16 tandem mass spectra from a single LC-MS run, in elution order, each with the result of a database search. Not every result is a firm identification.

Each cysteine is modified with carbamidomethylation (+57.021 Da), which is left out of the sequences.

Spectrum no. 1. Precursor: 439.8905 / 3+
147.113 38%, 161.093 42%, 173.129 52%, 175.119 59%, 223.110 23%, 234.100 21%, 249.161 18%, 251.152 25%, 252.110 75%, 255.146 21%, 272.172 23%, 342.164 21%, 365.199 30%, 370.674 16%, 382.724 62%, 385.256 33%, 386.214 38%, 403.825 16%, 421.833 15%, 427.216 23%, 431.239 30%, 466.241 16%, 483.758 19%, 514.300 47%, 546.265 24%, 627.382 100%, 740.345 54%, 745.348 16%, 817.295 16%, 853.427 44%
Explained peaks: 175.119 = y1 +R | 431.239 = y3 +QQ | 546.265 = y4 +D | 342.164 = y5++ +H | 740.345 = y6 +G | 370.674 = y6++ | 853.427 = y7 +L | 427.216 = y7++ | 483.758 = y8++ +L | 161.093 = a2
Match: TSYLLGHDQQR
Reliability: 0.99

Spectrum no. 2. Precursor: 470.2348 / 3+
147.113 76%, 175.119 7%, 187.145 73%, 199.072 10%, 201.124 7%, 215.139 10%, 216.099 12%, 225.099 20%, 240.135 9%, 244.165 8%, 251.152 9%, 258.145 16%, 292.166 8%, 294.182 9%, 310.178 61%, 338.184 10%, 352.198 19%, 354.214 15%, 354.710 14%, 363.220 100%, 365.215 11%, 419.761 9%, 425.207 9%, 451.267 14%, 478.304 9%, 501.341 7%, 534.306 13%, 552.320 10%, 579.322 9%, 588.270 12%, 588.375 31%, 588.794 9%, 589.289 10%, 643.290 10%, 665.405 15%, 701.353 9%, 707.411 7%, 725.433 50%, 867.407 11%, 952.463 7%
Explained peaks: 147.113 = y1 +K | 310.178 = y2 +Y | 425.207 = y3 +D | 588.270 = y4 +Y | 701.353 = y5 +I | 952.463 = y7 +NH | 216.099 = b2 +TN | 292.166 = y2-H2O | 588.794 = y9-NH3++ | 199.072 = b2-NH3
Match: TNQINHIYDYK
Reliability: 0.99
Likely co-fragmented peptide: TLHSLLQK (2+), giving 215.139 = b2 | 352.198 = b3 | 501.341 = y4 | 552.320 = b5 | 588.375 = y5 | 665.405 = b6 | 725.433 = y6

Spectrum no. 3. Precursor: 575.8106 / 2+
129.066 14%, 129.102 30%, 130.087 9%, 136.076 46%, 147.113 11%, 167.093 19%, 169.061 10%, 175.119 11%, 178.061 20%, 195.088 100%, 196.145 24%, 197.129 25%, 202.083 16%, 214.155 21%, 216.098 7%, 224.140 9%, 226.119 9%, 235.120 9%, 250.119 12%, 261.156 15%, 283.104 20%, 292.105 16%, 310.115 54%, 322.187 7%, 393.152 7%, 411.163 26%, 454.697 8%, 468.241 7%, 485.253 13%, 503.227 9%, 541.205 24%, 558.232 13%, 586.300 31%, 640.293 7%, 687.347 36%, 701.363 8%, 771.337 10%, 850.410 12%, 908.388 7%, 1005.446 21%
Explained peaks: 147.113 = y1 +K | 216.098 = b2 +TN | 129.102 = y1-H2O | 130.087 = y1-NH3 | 136.076 = imm Y
Match: TNVLNAEVYK
Reliability: 0.60
Likely co-fragmented peptide: EGNYTTYFR (2+), giving 175.119 = y1 | 322.187 = y2 | 485.253 = y3 | 586.300 = y4 | 687.347 = y5 | 850.410 = y6

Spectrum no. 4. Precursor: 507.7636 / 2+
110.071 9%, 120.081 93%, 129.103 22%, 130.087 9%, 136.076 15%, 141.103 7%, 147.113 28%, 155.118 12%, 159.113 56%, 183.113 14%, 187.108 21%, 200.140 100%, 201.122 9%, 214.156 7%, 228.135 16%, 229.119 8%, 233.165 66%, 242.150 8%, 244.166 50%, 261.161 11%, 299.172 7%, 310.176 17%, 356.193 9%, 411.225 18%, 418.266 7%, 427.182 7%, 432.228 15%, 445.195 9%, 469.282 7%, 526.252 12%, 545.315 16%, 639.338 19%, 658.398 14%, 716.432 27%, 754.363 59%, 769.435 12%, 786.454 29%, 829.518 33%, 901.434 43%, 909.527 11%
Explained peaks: 147.113 = y1 +K | 310.176 = y2 +Y | 411.225 = y3 +T | 526.252 = y4 +D | 639.338 = y5 +L | 754.363 = y6 +D | 901.434 = y7 +F | 261.161 = b2 +LF | 129.103 = y1-H2O | 130.087 = y1-NH3 | 233.165 = a2 | 201.122 = int(DL-CO) | 229.119 = int(DL) | 445.195 = int(DLDT) | 120.081 = imm F | 136.076 = imm Y
Match: LFDLDTYK
Reliability: 0.99
Likely co-fragmented peptide: NIQIIGMPK (2+), giving 228.135 = b2 | 244.166 = y2 | 356.193 = b3 | 432.228 = y4 | 469.282 = b4 | 545.315 = y5 | 658.398 = y6 | 786.454 = y7

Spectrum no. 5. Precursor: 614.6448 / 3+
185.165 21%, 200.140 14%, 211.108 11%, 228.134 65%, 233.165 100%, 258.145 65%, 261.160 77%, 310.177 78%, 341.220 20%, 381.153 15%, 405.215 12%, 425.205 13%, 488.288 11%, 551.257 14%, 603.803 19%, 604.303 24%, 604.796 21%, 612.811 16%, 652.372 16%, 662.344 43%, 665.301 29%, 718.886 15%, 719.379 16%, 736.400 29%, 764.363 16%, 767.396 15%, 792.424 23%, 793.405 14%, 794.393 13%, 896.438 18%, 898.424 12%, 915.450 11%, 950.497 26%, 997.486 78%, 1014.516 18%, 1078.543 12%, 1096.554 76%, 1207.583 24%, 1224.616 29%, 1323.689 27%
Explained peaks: 736.400 = y6 | 950.497 = y8 +DV | 381.153 = b3 +DHQ | 551.257 = b5 +LG | 665.301 = b6 +N | 764.363 = b7 +V | 719.379 = y6-NH3
Match: DHQLGNVQDVFNNLTK
Reliability: 0.90

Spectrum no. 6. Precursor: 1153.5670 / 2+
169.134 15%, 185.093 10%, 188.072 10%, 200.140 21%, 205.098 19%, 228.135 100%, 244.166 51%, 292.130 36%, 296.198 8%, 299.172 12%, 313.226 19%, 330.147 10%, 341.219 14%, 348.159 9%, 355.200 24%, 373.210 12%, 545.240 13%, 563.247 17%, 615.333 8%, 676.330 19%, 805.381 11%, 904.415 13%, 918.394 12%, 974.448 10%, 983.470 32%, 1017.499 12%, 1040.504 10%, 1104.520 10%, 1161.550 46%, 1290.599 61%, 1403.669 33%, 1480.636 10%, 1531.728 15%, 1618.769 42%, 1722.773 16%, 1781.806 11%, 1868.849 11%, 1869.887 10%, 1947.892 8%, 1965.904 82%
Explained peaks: 244.166 = y2 +PK | 373.210 = y3 +E | 615.333 = y5 +EI | 904.415 = y7 +CE | 1017.499 = y8 +L | 1104.520 = y9 +S | 1161.550 = y10 +G | 1290.599 = y11 +E | 1403.669 = y12 +I | 1531.728 = y13 +Q | 1618.769 = y14 +S | 1781.806 = y15 +Y | 1868.849 = y16 +S | 1965.904 = y17 +P | 983.470 = y17++ | 228.135 = b3 +GGI | 341.219 = b4 +L | 355.200 = y3-H2O | 1947.892 = y17-H2O | 974.448 = y17-H2O++ | 200.140 = a3 | 313.226 = a4 | 185.093 = int(PS) | 330.147 = int(PSY-H2O) | 348.159 = int(PSY) | 563.247 = int(PSYSQ) | 676.330 = int(PSYSQI)
Match: GGILPSYSQIEGSLCEEIEPK
Reliability: 0.99

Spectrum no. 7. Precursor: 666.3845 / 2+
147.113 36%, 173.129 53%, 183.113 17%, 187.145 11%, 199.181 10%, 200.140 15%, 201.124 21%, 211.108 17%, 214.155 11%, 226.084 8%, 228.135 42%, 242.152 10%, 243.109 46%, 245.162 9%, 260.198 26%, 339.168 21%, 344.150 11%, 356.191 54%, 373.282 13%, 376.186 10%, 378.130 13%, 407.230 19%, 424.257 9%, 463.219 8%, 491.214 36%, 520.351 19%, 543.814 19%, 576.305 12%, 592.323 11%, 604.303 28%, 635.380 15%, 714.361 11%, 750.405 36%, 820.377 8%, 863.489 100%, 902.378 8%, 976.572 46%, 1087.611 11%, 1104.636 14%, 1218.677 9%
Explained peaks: 147.113 = y1 +K | 260.198 = y2 +L | 373.282 = y3 +I | 520.351 = y4 +F | 635.380 = y5 +D | 750.405 = y6 +D | 863.489 = y7 +I | 976.572 = y8 +I | 1104.636 = y9 +Q | 1218.677 = y10 +N | 228.135 = b2 +IN | 356.191 = b3 +Q | 1087.611 = y9-NH3 | 543.814 = y9-H2O++ | 211.108 = b2-NH3 | 339.168 = b3-NH3 | 200.140 = a2 | 214.155 = int(QI-CO) | 242.152 = int(QI) | 243.109 = int(NQ) | 376.186 = int(DFI) | 378.130 = int(DDF) | 491.214 = int(IDDF)
Match: INQIIDDFILK
Reliability: 0.99

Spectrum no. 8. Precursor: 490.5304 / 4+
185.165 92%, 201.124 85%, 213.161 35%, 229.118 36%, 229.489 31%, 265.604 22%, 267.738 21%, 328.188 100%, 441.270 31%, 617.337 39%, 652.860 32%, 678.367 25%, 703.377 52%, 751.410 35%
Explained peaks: 617.337 = y10++ | 652.860 = y11++ +A | 703.377 = y12++ +T | 213.161 = b2 +LV | 328.188 = b3 +D | 441.270 = b4 +L | 751.410 = y13-NH3++ | 185.165 = a2 | 201.124 = int(DL-CO) | 229.118 = int(DL)
Match: LVDLLTALNEHIEHTIK
Reliability: 0.90

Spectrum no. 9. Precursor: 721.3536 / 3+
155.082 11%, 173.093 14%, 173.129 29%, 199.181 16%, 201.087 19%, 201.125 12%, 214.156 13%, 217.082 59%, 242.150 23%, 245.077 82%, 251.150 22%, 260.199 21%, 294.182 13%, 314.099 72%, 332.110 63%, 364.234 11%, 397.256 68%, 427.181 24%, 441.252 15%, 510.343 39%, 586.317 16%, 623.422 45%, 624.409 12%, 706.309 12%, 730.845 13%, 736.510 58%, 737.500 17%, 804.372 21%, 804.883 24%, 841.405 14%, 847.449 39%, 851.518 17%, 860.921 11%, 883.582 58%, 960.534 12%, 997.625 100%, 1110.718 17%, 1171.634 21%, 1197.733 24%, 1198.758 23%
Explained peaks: 294.182 = y2 +FK | 441.252 = y3 +F | 841.405 = y7 | 730.845 = y12++ | 804.372 = y13++ +F | 860.921 = y14++ +I | 201.087 = b2 +EA | 173.093 = a2
Match: EAIQIFFDDNKDAVDFFK
Reliability: 0.90
Likely co-fragmented peptide: DESLNFLLIHLK (2+), giving 245.077 = b2 | 260.199 = y2 | 332.110 = b3 | 397.256 = y3 | 510.343 = y4 | 623.422 = y5 | 706.309 = b6 | 736.510 = y6 | 883.582 = y7 | 997.625 = y8 | 1197.733 = y10

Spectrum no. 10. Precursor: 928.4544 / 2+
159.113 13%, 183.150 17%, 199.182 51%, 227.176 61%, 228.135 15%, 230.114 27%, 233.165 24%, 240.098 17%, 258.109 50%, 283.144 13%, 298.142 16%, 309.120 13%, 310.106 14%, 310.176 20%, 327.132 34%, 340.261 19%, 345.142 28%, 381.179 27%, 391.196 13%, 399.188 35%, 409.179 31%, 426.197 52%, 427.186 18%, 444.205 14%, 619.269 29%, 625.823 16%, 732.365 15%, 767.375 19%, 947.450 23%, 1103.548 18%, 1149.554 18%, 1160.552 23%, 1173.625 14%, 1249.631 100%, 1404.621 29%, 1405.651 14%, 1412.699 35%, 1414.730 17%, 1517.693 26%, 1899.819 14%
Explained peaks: 310.176 = y2 +YK | 767.375 = y5 +YFF | 1249.631 = y10 | 1412.699 = y11 +Y | 258.109 = b2 +QE | 345.142 = b3 +S | 444.205 = b4 +V | 240.098 = b2-H2O | 327.132 = b3-H2O | 426.197 = b4-H2O | 427.186 = b4-NH3 | 230.114 = a2 | 228.135 = int(LN) | 391.196 = int(LNY)
Match: QESVYPSALNYFFYK
Reliability: 0.90
Likely co-fragmented peptide: LLILDEADELINNDEK (2+), giving 227.176 = b2 | 340.261 = b3 | 619.269 = y5 | 1160.552 = y10 | 1404.621 = y12 | 1517.693 = y13

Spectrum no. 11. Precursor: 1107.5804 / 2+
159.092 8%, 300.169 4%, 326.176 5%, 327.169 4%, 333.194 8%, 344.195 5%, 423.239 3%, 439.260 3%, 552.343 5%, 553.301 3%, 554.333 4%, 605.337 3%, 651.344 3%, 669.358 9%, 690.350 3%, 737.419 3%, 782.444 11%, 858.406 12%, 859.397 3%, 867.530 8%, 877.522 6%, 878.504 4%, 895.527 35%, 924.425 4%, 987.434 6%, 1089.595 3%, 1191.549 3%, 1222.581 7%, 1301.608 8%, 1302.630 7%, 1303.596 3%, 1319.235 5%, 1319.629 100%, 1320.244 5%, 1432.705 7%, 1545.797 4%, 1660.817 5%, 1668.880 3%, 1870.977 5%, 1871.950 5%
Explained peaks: 333.194 = y2 +WK | 690.350 = y5 +LDE | 1222.581 = y10 | 1319.629 = y11 +P | 1432.705 = y12 +L | 1545.797 = y13 +L | 1660.817 = y14 +D | 1870.977 = y16 +PL | 344.195 = b3 +KTN | 554.333 = b5 +PL | 669.358 = b6 +D | 782.444 = b7 +L | 895.527 = b8 +L | 1301.608 = y11-H2O | 327.169 = b3-NH3 | 423.239 = b4-H2O | 651.344 = b6-H2O | 877.522 = b8-H2O | 878.504 = b8-NH3 | 867.530 = a8 | 439.260 = int(PLDL) | 552.343 = int(PLDLL) | 159.092 = imm W
Match: KTNPLDLLPPSNFSLDEWK
Reliability: 0.90

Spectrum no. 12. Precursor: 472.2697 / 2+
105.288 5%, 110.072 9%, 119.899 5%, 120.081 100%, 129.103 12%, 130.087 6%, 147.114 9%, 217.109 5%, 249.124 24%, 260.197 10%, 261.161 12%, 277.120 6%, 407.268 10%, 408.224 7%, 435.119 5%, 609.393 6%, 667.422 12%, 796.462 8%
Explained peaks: 147.114 = y1 +K | 260.197 = y2 +L | 407.268 = y3 +F | 667.422 = y5 +FL | 796.462 = y6 +E | 277.120 = b2 +FE | 129.103 = y1-H2O | 130.087 = y1-NH3 | 249.124 = a2 | 261.161 = int(FL) | 120.081 = imm F
Match: FEFLFLK
Reliability: 0.99

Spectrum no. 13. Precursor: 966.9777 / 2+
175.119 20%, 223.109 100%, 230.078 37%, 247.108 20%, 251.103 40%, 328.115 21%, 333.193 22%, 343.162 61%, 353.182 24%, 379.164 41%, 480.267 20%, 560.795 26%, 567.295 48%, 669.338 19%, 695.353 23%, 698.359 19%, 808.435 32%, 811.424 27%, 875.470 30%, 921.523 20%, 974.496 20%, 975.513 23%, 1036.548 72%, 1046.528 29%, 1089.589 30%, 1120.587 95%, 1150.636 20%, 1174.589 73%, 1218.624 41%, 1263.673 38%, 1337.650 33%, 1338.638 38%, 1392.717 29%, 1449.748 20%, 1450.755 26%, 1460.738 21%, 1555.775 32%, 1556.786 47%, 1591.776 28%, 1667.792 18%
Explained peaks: 175.119 = y1 +R | 875.470 = y7 | 230.078 = b2 +ND | 343.162 = b3 +I
Match: NDIMELENVDVMLLER
Reliability: 0.90

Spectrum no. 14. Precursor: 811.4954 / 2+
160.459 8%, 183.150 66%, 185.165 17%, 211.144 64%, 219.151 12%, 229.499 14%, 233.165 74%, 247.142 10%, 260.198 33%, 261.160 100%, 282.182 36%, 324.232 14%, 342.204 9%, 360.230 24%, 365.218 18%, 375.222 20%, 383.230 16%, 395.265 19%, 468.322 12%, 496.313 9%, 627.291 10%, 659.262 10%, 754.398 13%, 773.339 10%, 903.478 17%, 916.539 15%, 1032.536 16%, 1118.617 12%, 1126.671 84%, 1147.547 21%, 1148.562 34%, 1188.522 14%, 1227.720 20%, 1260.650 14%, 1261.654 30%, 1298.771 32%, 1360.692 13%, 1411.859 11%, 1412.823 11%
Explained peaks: 260.198 = y2 +LK | 916.539 = y8 | 1126.671 = y10 +PI | 1227.720 = y11 +T | 1298.771 = y12 +A | 1411.859 = y13 +I | 211.144 = b2 +IP | 324.232 = b3 +I | 395.265 = b4 +A | 496.313 = b5 +T | 1118.617 = b11-H2O | 183.150 = a2 | 468.322 = a5 | 282.182 = int(PIA) | 342.204 = int(ILD) | 383.230 = int(PIAT)
Match: IPIATPILDDSIILK
Reliability: 0.90

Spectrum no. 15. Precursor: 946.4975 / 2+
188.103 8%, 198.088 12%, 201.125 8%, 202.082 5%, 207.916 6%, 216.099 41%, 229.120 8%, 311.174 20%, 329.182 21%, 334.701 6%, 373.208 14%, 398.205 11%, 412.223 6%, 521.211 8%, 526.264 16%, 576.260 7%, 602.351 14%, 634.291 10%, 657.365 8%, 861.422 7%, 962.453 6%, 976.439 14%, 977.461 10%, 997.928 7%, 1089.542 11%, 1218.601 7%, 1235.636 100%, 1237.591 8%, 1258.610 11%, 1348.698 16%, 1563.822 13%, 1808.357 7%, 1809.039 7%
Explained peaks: 602.351 = y5 | 1235.636 = y10 | 1348.698 = y11 +I | 1563.822 = y13 +SQ | 216.099 = b2 +NT | 329.182 = b3 +L | 657.365 = b6 +SQI | 1218.601 = y10-NH3 | 198.088 = b2-H2O | 311.174 = b3-H2O | 398.205 = b4-H2O | 526.264 = b5-H2O | 188.103 = a2 | 201.125 = int(LS) | 229.120 = int(DI) | 521.211 = int(PYME) | 634.291 = int(PYMEI)
Match: NTLSQIPYMEILNDIK
Reliability: 0.90

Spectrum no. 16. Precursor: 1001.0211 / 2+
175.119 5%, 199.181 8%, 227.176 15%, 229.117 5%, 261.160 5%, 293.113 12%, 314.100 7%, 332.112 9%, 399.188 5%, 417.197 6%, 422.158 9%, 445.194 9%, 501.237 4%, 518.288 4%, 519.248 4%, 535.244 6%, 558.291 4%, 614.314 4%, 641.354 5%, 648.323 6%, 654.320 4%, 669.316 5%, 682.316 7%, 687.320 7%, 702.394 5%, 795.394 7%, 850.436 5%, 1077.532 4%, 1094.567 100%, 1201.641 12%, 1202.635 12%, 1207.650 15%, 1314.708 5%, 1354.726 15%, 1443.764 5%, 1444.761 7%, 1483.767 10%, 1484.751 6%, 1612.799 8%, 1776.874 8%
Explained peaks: 518.288 = y4 | 702.394 = y6 +AL | 1201.641 = y11 | 1314.708 = y12 +I | 1443.764 = y13 +E | 332.112 = b3 +ESD | 445.194 = b4 +I | 687.320 = b6 +IE | 1483.767 = b14 | 314.100 = b3-H2O | 669.316 = b6-H2O | 417.197 = a4 | 1202.635 = y11 M+1 | 1444.761 = y13 M+1
Match: ESDIIEIGVEDVALLEEK
Reliability: 0.90

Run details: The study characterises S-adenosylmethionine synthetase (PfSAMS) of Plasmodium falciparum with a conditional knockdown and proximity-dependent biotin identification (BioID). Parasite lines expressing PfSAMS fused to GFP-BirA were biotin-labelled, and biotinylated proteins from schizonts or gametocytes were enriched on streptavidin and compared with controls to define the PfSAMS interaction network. Experimental condition: organism: Plasmodium falciparum; strain: NF54; extract: streptavidin pull-down of biotinylated proteins; method: nanoLC-MS/MS Orbitrap Exploris 480 DDA positive mode. Enzyme used for proteolysis: trypsin. Fragmentation used: HCD.